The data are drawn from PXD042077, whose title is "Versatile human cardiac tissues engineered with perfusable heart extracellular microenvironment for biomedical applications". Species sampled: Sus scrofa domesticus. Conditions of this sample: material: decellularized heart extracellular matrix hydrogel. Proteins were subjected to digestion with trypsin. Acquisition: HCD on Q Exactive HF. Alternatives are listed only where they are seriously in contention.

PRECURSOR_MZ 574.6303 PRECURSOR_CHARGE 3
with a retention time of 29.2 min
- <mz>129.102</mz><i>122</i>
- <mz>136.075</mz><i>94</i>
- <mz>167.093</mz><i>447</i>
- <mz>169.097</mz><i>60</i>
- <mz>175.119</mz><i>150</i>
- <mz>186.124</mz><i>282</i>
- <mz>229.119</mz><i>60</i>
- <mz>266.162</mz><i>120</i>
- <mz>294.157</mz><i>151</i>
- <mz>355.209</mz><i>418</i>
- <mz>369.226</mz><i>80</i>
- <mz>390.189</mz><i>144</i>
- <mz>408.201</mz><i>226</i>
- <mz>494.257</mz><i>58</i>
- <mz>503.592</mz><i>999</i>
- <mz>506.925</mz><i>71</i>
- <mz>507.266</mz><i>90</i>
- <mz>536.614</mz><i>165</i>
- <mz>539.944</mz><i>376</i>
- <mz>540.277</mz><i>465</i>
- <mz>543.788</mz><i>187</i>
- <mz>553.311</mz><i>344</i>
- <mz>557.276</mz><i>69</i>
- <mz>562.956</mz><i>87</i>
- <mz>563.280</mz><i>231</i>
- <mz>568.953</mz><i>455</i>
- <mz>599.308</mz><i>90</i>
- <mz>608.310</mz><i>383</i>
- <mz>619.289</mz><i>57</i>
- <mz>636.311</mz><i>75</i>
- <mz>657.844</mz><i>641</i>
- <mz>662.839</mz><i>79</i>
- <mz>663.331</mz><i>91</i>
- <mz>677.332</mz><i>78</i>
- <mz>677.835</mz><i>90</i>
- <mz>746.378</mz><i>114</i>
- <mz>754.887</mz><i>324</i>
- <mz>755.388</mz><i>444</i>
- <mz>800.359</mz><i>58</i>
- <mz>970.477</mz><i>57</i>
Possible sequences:
1. NVH(cam)VEVYDRPSPPR [0.90]
Mods: carbamidomethylation on H3
Precursor error: +2.6 ppm
Bonds covered: 10 of 13
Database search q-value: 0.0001
Matched peaks:
136.08: imm. Y
175.12: y1
186.12: a2
229.12: int. VE
266.16: int. VH(cam)-CO
294.16: int. VH(cam)
355.21: y6++
369.23: y3
390.19: b3-H2O
408.20: b3
494.26: y8++
503.59: y12+++
507.27: b4
536.61: y13+++
543.79: y9++
553.31: y5
568.95: prec-NH3+++
599.31: y10-H2O++
608.31: y10++
619.29: b5-NH3
636.31: b5
657.84: y11++
677.33: b11++
677.84: b11++ isotope
746.38: y12-NH3++
754.89: y12++
755.39: y12++ isotope
970.48: y8-NH3